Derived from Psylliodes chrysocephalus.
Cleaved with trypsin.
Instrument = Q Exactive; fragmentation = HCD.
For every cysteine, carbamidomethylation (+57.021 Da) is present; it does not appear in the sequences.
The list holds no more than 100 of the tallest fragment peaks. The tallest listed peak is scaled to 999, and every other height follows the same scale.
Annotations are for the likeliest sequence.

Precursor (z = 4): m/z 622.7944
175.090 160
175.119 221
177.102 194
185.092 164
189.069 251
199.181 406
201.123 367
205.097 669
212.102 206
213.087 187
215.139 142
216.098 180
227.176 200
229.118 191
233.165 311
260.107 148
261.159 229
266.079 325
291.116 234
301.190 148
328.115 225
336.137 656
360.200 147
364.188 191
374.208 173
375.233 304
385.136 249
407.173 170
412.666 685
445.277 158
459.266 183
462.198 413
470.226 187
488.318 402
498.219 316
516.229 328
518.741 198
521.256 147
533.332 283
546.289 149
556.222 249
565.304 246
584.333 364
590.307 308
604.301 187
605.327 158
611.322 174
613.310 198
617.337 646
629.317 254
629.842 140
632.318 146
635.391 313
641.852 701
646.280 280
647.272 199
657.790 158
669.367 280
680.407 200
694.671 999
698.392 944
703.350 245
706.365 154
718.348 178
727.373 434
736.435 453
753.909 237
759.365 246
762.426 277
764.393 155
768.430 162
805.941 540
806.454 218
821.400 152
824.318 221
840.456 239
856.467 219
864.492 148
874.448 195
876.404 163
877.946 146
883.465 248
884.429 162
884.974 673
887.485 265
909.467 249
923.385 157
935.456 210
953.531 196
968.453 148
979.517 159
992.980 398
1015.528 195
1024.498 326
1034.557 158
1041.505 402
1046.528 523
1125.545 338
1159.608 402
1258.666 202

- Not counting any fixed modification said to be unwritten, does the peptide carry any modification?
  Negative.

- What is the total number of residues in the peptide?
  The peptide has 22 residues.

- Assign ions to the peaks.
  - 445.277: y4
- 669.367: y6
- 768.430: y7
- 883.465: y8
- 1046.528: y9
- 1159.608: y10
- 1258.666: y11
- 629.842: y11^2
- 821.400: y14^2
- 877.946: y15^2
- 935.456: y16^2
- 992.980: y17^2
- 1041.505: y18^2
- 694.671: y18^3
- 718.348: y19^3
- 205.097: b2
- 336.137: b3
- 407.173: b4
- 201.123: y2-NH3
- 565.304: y5-NH3
- 177.102: a2
- 260.107: int. GMA
- 328.115: int. PDD
- 556.222: int. PDDLD

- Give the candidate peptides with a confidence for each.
  FGMAPDDLDMHVIYDVSHNIAK [0.99]
Probably co-isolated: VGTSQIDTLLLHMVGQR, charge 3, m/z 623.34; its peaks: y1 175.119, y3 360.200, y4 459.266, y5 590.307, y8 953.531